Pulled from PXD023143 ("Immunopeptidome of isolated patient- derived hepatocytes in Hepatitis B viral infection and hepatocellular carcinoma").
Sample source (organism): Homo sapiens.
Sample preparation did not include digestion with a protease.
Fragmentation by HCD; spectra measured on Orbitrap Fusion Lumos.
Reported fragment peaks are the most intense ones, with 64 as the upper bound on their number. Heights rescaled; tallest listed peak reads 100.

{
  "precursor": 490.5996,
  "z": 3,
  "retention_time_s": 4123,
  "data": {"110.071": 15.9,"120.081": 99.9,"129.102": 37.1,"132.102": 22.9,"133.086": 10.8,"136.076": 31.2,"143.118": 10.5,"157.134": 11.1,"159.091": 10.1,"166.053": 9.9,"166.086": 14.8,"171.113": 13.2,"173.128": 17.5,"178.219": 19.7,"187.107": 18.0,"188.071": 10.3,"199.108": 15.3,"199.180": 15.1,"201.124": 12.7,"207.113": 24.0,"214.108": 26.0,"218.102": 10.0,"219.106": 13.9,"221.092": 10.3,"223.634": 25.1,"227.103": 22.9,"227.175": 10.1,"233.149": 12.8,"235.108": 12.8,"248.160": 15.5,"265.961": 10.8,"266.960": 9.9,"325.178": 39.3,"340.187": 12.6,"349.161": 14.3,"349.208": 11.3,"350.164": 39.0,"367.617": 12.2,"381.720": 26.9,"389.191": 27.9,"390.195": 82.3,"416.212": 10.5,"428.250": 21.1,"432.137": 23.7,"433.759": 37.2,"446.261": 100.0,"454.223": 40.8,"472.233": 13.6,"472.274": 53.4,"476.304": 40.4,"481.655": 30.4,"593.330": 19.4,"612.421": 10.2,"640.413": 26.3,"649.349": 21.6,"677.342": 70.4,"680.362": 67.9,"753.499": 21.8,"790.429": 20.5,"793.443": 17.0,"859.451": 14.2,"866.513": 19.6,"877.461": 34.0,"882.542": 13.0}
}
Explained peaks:
| m/z | ion |
|---|---|
| 446.26 | y4 |
| 120.08 | immonium F |
| 677.34 | b5 |
| 680.36 | y6 |
| 129.10 | y1-H2O |
| 877.46 | b7 |
| 223.63 | y4++ |
| 649.35 | a5 |
| 428.25 | y4-H2O |
| 790.43 | b6 |
| 593.33 | y5 |
| 793.44 | y7 |
| 248.16 | y2 |
| 859.45 | b7-H2O |
| 349.21 | y3 |
Proposed peptide: LERMFLSFPTTK
Posterior probability: 99%
Mods: none; Molecular formula: C68H108N16O18S; Monoisotopic mass: 1468.7748 Da; Share of listed intensity explained: 36%; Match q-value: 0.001; Precursor neutral mass: 1468.777 Da